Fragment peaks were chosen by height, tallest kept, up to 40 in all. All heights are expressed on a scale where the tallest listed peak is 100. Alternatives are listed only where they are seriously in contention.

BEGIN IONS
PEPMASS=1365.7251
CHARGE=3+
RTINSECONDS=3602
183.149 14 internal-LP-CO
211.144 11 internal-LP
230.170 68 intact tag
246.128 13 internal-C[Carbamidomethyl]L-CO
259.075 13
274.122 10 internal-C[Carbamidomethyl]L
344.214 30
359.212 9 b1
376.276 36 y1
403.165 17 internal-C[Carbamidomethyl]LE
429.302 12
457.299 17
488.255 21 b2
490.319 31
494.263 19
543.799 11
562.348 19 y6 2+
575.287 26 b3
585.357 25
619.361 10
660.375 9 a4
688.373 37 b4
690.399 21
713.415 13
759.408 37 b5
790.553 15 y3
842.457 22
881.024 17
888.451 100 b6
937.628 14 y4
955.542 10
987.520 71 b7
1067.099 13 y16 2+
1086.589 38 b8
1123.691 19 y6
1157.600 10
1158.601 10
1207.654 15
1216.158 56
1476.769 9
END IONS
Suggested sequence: [TMT6plex]-EESLAEVVC[Carbamidomethyl]LEM[Oxidation]VDLPLTGAQAELEGEFGK[TMT6plex]K[TMT6plex]
P(correct): 90%
Close rivals: none close
PTMs: a TMT 6/10/11-plex tag on the N-terminus, carbamidomethylation on C9, oxidation on M12, a TMT 6/10/11-plex tag on K30 and a TMT 6/10/11-plex tag on K31
Molecular formula: C171[13C]12H299N38[15N]3O59S2
Mass error: +3.0 ppm
Matched intensity: 63%
Bond coverage: 13 of 30
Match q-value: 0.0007
Protein match: ER membrane protein complex subunit 1 (Emc1, Q8C7X2)
Position in protein: 447-477
Residues the ladder does not order: C9-L15, P16-E25, G26-E27, G29-K30

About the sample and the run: Organism of origin: Mus musculus. Sample conditions: strain: C57BL/6 background; material: tibialis anterior muscle; health: mixed: healthy and Duchenne muscular dystrophy models; time: 16 weeks of age; multiplexed genotypes: wild type, mdx, mdx52 (3 mice each); fraction: IEF fraction 19. Enzymatic digestion was performed using trypsin. Which instrument and fragmentation? Q Exactive and HCD.